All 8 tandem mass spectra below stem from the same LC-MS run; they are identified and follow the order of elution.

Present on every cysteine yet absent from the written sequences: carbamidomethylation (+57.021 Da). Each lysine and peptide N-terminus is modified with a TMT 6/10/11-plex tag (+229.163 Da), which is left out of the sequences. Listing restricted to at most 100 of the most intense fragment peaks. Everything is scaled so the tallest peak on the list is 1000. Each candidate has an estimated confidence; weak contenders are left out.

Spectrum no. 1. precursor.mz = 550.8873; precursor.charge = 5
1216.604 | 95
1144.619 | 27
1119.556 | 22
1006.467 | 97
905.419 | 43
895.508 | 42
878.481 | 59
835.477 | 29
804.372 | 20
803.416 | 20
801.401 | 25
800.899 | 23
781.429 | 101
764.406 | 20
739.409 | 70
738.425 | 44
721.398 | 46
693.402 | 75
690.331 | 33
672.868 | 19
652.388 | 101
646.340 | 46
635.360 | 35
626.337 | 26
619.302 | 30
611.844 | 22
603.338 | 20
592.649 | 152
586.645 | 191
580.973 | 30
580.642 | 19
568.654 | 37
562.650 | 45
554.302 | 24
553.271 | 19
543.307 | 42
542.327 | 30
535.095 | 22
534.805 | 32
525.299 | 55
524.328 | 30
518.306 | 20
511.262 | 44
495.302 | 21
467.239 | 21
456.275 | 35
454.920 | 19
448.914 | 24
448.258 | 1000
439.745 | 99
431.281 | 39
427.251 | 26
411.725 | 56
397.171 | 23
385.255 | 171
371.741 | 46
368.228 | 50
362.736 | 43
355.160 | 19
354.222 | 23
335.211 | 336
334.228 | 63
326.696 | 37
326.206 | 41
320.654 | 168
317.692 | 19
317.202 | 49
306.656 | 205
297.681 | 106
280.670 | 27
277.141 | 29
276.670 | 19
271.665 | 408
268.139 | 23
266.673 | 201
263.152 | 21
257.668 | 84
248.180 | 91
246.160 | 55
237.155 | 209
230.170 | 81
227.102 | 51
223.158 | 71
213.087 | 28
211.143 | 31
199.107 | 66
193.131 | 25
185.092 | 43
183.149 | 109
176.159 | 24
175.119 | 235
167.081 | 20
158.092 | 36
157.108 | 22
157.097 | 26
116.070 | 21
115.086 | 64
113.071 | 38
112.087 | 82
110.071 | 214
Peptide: SRS[Phospho]PITTNHRPSPDPEQRPLR (prob. 0.90)
Monoisotopic mass: 2749.3976 Da | Bond coverage: 9 of 20 | Order not shown by the fragments: P4-R10, P11-S12, P13-D14, P15-E16, Q17-R18, P19-L20
Peak annotations: 110.07 imm(H), 112.09 imm(R-NH3), 157.10 internal-PS-CO, 157.11 y1-H2O, 158.09 y1-NH3, 167.08 internal-PS-H2O, 175.12 y1, 183.15 internal-PI-CO, 185.09 internal-PS, 193.13 y3²⁺, 199.11 internal-PE-CO, 211.14 internal-PI, 213.09 internal-PD, 227.10 internal-PE, 230.17 intact tag, 237.16 b2²⁺, 271.67 b3-H3PO4²⁺, 317.20 b1, 320.65 b3²⁺, 326.70 y5-NH3²⁺, 335.21 y5²⁺, 355.16 internal-PEQ, 368.23 y3-NH3, 385.26 y3, 397.17 internal-PSPD, 439.75 y7-NH3²⁺, 448.26 y7²⁺, 456.28 b2-NH3, 467.24 b6-H2O²⁺, 495.30 internal-QRPL, 511.26 internal-PEQR, 524.33 y4-NH3, 534.81 b8-H3PO4²⁺, 542.33 b3-H3PO4, 554.30 y9²⁺, 603.34 b9-H3PO4²⁺, 619.30 b14³⁺, 646.34 y11²⁺, 652.39 y5-NH3, 721.40 internal-PEQRPL, 781.43 y6-NH3, 878.48 y7-NH3, 895.51 y7

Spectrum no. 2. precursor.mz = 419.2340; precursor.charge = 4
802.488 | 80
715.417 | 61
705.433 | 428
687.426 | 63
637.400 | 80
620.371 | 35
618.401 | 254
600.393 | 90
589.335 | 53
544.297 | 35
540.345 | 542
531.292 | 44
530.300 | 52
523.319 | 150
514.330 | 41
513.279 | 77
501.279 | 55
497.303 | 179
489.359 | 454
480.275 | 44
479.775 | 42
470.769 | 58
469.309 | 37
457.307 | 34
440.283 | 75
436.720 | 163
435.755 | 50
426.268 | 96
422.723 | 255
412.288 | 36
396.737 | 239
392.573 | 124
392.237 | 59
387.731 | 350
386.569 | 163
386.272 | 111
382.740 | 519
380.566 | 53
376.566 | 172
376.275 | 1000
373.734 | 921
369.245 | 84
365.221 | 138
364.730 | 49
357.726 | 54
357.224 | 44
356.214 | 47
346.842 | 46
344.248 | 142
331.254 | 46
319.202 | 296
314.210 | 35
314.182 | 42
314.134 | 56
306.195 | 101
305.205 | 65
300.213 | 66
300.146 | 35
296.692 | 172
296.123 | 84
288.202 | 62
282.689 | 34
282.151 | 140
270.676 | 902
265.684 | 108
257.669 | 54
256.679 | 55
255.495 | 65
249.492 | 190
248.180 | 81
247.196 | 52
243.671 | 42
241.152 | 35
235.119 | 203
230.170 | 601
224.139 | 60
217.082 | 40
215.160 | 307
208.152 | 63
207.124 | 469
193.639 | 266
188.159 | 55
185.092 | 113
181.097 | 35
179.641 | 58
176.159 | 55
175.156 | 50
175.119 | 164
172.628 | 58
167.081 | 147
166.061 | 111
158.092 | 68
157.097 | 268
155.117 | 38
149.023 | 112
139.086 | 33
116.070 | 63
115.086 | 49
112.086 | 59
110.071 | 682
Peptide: RAT[Phospho]PHPSELK (prob. 0.99)
Monoisotopic mass: 1672.9068 Da | Bond coverage: 7 of 9 | Order not shown by the fragments: T3-H5
Peak annotations: 110.07 imm(H), 112.09 imm(R-NH3), 193.64 b1²⁺, 230.17 intact tag, 270.68 b3-H3PO4²⁺, 296.12 internal-PSE-H2O, 314.13 internal-PSE, 319.20 b4-H3PO4²⁺, 376.28 y1, 386.27 b1, 387.73 b5-H3PO4²⁺, 436.72 b5²⁺, 440.28 b2-NH3, 457.31 b2, 479.78 b7-H3PO4²⁺, 480.28 b7-H3PO4²⁺ M+1, 489.36 y2, 540.35 b3-H3PO4, 544.30 b8-H3PO4²⁺, 600.39 y3-H2O, 618.40 y3, 637.40 b4-H3PO4, 687.43 y4-H2O, 705.43 y4, 802.49 y5

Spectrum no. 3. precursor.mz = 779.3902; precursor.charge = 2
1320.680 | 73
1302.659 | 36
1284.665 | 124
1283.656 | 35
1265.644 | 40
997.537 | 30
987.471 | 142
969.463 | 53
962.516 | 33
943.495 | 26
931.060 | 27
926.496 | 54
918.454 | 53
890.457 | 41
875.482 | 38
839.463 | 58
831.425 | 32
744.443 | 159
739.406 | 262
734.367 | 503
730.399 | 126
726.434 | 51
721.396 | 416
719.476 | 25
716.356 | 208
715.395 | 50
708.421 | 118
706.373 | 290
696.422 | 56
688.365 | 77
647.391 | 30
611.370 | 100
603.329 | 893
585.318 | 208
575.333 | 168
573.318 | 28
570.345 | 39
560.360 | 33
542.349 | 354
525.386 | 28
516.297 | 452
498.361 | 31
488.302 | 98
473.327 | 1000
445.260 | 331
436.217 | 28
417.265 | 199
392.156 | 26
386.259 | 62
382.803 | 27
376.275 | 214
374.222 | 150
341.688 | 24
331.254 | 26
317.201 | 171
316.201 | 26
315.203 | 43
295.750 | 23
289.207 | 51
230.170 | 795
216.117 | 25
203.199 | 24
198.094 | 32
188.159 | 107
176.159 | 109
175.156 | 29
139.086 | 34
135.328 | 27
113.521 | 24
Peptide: SGAASMPSS[Phospho]PK (prob. 0.90); or SGAAS[Phospho]MPSSPK (prob. 0.05)
These differ only in where the modification sits.
Monoisotopic mass: 1556.7675 Da | Bond coverage: 10 of 10 | Order not shown by the fragments: none
Peak annotations, assuming the first: 230.17 intact tag, 289.21 a1, 317.20 b1, 374.22 b2, 376.28 y1, 417.27 a3, 445.26 b3, 473.33 y2, 488.30 a4, 516.30 b4, 542.35 y3-H3PO4, 575.33 a5, 585.32 b5-H2O, 603.33 b5, 706.37 a6, 716.36 b6-H2O, 726.43 y5-H3PO4, 730.40 parent-H3PO4²⁺, 734.37 b6, 831.43 b7, 890.46 a8, 918.45 b8, 987.47 b9-H3PO4

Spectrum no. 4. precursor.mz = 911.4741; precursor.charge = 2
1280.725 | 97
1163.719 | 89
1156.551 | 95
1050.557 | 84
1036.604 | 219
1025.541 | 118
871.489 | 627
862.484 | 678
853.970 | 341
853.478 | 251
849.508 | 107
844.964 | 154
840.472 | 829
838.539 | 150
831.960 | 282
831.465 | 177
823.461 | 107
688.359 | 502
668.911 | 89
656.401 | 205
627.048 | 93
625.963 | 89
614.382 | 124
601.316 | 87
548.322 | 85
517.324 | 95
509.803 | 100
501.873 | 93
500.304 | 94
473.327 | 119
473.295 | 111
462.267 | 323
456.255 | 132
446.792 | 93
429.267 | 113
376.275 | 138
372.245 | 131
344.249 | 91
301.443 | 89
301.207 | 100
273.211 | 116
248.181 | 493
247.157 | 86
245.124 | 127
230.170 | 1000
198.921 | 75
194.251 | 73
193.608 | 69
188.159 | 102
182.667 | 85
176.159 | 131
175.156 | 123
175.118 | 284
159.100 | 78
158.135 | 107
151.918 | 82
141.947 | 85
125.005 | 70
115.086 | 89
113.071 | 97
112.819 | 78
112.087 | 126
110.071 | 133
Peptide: AAGARPLTS[Phospho]PESLSR (prob. 0.95)
Monoisotopic mass: 1820.9349 Da | Bond coverage: 8 of 14 | Order not shown by the fragments: P6-S9, P10-E11, S12-S14
Peak annotations: 112.09 imm(R-NH3), 175.12 y1, 230.17 intact tag, 245.12 y2-NH3, 273.21 a1, 301.21 b1, 344.25 a2, 372.25 b2, 429.27 b3, 462.27 y4, 500.30 b4, 656.40 b5, 688.36 y6, 849.51 b7-NH3, 862.48 parent-H3PO4²⁺, 1036.60 b9-H3PO4

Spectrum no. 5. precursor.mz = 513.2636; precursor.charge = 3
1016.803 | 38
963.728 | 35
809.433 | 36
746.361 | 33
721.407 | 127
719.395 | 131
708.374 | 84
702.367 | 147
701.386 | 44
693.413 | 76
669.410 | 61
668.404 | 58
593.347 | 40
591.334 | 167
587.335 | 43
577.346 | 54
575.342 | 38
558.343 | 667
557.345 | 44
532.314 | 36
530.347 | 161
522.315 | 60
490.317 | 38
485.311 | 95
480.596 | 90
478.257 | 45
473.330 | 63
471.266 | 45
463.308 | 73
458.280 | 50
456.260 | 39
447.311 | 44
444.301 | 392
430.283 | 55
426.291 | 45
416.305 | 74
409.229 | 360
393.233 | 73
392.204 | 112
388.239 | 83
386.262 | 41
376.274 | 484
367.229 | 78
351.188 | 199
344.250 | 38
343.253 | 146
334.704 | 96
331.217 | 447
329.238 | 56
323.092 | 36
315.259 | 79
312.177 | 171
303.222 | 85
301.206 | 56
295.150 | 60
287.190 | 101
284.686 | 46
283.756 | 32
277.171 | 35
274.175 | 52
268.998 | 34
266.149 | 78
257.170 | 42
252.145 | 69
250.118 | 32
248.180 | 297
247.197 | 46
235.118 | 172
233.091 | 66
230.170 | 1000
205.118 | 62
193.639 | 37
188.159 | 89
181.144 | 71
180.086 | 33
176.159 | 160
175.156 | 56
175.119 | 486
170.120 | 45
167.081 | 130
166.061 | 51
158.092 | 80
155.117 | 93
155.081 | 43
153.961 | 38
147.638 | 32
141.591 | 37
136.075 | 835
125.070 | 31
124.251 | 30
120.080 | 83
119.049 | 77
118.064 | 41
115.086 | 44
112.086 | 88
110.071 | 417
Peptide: TLNYQS[Phospho]LPHR (prob. 0.99)
Monoisotopic mass: 1536.7653 Da | Bond coverage: 8 of 9 | Order not shown by the fragments: Q5-S6
Peak annotations: 110.07 imm(H), 112.09 imm(R-NH3), 136.08 imm(Y), 158.09 y1-NH3, 175.12 y1, 205.12 y3²⁺, 230.17 intact tag, 235.12 internal-PH, 295.15 y2-NH3, 303.22 a1, 312.18 y2, 331.22 b1, 392.20 y3-NH3, 409.23 y3, 416.31 a2, 426.29 b2-H2O, 444.30 b2, 522.32 y4, 530.35 a3, 558.34 b3, 591.33 y5-H3PO4, 693.41 a4, 719.40 y6-H3PO4, 721.41 b4

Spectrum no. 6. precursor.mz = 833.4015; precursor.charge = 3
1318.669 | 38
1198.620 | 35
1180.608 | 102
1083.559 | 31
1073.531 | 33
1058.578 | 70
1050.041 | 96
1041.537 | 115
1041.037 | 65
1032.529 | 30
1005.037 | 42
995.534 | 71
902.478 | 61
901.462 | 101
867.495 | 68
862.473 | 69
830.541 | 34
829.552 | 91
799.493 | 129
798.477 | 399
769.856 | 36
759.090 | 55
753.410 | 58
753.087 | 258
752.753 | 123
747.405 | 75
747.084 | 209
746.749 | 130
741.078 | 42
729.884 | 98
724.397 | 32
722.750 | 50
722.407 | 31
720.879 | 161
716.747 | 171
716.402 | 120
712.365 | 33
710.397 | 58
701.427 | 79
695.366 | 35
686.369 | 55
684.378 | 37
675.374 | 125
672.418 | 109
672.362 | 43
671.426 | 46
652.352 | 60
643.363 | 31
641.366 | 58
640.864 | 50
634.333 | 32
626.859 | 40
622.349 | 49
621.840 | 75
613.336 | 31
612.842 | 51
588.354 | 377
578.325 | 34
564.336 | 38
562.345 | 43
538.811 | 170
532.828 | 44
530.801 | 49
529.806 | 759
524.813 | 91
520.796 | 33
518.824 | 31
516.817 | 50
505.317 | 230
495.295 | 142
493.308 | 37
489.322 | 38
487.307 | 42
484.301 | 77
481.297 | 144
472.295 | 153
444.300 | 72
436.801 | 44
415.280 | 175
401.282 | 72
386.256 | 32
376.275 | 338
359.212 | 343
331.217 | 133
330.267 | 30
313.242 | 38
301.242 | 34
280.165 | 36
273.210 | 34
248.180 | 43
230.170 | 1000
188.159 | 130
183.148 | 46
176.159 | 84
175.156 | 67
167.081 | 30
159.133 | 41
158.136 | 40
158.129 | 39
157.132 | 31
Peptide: EIKCS[Phospho]PSES[Phospho]PLM[Oxidation]EK (prob. 0.90); or EIKCSPS[Phospho]ES[Phospho]PLM[Oxidation]EK (prob. 0.05)
These differ only in where the modification sits.
Monoisotopic mass: 2497.1855 Da | Bond coverage: 7 of 13 | Order not shown by the fragments: S5-L11
Peak annotations, assuming the first: 230.17 intact tag, 331.22 a1, 359.21 b1, 376.28 y1, 415.28 b3²⁺, 444.30 a2, 472.30 b2, 487.31 y2-H2O, 495.30 b4²⁺, 505.32 y2, 529.81 b5-H3PO4²⁺, 588.35 y3-CH4SO, 652.35 y3, 686.37 b8-H3PO4²⁺, 829.55 b3

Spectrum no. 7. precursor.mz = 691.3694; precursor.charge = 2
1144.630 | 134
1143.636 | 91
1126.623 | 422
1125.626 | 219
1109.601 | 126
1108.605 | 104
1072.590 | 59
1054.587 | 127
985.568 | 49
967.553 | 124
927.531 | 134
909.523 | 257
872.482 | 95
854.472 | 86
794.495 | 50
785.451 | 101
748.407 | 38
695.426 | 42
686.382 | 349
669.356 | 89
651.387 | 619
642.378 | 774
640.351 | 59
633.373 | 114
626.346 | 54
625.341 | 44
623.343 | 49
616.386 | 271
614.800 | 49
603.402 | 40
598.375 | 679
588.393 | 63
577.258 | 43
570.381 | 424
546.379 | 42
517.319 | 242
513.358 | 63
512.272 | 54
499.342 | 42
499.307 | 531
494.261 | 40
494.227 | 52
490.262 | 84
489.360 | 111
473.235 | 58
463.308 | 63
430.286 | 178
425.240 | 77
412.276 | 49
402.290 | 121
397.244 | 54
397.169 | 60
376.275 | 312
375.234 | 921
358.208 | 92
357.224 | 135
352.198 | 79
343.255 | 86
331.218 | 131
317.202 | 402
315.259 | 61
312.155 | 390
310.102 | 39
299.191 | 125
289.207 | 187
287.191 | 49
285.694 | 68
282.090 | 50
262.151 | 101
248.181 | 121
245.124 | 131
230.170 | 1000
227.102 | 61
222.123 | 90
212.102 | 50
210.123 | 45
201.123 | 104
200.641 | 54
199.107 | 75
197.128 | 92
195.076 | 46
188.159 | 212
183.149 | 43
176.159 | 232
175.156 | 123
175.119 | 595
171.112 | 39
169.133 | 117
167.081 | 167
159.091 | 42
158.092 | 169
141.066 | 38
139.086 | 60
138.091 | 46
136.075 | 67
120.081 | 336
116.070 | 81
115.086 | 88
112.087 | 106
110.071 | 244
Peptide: SLS[Phospho]VPVDLSR (prob. 0.95); or S[Phospho]LSVPVDLSR (prob. 0.05)
These differ only in where the modification sits.
Monoisotopic mass: 1380.7217 Da | Bond coverage: 8 of 9 | Order not shown by the fragments: P5-V6
Peak annotations, assuming the first: 112.09 imm(R-NH3), 158.09 y1-NH3, 175.12 y1, 230.17 intact tag, 245.12 y2-NH3, 262.15 y2, 289.21 a1, 312.16 internal-PVD, 317.20 b1, 357.22 y3-H2O, 358.21 y3-NH3, 375.23 y3, 402.29 a2, 412.28 b2-H2O, 425.24 internal-PVDL, 430.29 b2, 473.24 y4-NH3, 490.26 y4, 499.31 b3-H3PO4, 512.27 internal-PVDLS, 598.38 b4-H3PO4, 642.38 parent-H3PO4²⁺, 669.36 y6-NH3, 686.38 y6, 695.43 b5-H3PO4, 785.45 y7, 794.50 b6-H3PO4, 854.47 y8-H3PO4, 909.52 b7-H3PO4, 967.55 y9-H3PO4

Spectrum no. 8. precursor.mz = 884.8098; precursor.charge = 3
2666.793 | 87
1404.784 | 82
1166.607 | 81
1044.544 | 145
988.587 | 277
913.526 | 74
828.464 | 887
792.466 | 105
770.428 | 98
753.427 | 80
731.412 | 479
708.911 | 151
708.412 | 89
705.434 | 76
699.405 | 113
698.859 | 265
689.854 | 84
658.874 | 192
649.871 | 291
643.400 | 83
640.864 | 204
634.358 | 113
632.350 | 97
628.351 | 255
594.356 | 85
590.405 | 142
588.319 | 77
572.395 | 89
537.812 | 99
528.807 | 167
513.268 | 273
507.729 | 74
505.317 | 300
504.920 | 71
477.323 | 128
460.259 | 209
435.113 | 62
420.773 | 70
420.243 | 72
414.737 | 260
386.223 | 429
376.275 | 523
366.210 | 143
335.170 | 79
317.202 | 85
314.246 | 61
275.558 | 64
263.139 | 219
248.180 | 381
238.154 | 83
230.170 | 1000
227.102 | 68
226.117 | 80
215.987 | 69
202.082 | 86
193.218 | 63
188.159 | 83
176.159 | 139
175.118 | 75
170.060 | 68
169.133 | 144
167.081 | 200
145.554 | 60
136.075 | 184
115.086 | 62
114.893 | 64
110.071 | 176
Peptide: SS[Phospho]PKSEIEVISEPPEEK (prob. 0.90)
Monoisotopic mass: 2651.3915 Da | Bond coverage: 8 of 16 | Order not shown by the fragments: S2-E8, V9-I10, S11-E12
Peak annotations: 227.10 internal-EP, 230.17 intact tag, 317.20 b1, 366.21 y4²⁺, 376.28 y1, 386.22 b2-H3PO4, 414.74 y5²⁺, 420.77 b4-H3PO4²⁺, 505.32 y2, 528.81 b6-H3PO4²⁺, 634.36 y3, 649.87 b8-H3PO4²⁺, 689.85 b8-H2O²⁺, 698.86 b8²⁺, 699.41 b9-H3PO4²⁺, 731.41 y4, 828.46 y5, 1044.54 y7

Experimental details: Species of origin: Homo sapiens. Phosphoproteomics of three human biliary tract cancer cell lines treated briefly with the LAT1 inhibitor JPH203 versus untreated controls. Cells were treated for 15 or 30 minutes to find immediate phosphorylation signaling changes. Sample conditions: material: biliary tract cancer cells; strain: KKU-100; time: 30 min; extract: Fe(III)-IMAC phosphopeptide enrichment. enzyme=trypsin. The mass spectrometer used for acquisition was Q Exactive.